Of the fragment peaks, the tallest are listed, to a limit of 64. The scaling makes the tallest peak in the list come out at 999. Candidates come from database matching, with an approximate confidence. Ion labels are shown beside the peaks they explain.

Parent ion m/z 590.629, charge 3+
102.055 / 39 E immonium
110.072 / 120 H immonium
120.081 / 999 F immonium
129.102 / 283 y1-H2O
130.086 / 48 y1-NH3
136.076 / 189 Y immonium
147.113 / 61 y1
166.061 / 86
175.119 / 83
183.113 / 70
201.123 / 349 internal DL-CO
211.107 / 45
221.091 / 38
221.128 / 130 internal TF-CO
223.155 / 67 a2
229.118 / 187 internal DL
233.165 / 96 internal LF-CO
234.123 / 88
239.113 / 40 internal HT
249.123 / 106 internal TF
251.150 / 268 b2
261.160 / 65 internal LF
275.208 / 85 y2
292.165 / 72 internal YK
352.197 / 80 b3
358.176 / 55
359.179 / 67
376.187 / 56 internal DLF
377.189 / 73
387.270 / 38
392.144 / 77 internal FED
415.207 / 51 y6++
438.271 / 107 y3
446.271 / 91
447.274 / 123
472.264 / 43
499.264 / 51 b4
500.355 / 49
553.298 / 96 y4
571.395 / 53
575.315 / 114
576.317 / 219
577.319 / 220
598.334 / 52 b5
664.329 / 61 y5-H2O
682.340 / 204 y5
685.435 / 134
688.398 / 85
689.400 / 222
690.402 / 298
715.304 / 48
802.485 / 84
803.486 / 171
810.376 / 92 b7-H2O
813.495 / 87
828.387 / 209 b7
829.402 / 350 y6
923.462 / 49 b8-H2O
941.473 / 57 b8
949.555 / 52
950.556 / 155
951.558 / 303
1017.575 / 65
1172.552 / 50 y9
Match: LHTFVDDLFEDYKK (0.99)
Theoretical neutral mass: 1768.8672 Da; Explained intensity: 60%; Bonds covered: 11 of 13; Observed mass: 1768.865 Da; Residues whose order the peaks leave open: L1-H2

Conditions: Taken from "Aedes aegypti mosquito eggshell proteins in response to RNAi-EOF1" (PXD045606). The sample is from Aedes aegypti aegypti. Aedes aegypti females were injected with dsRNA against eggshell organizing factor 1 (EOF1) or a firefly luciferase control, then blood fed. Eggshells from mature follicles were isolated and their proteins compared by proteomics to find proteins changed by EOF1 knockdown. Sample conditions: material: eggshell from mature ovarian follicles; extract: 6 M guanidine hydrochloride extraction, gel band; time: 4 days after blood meal. The protease here was trypsin. Acquisition instrument: Q Exactive Plus.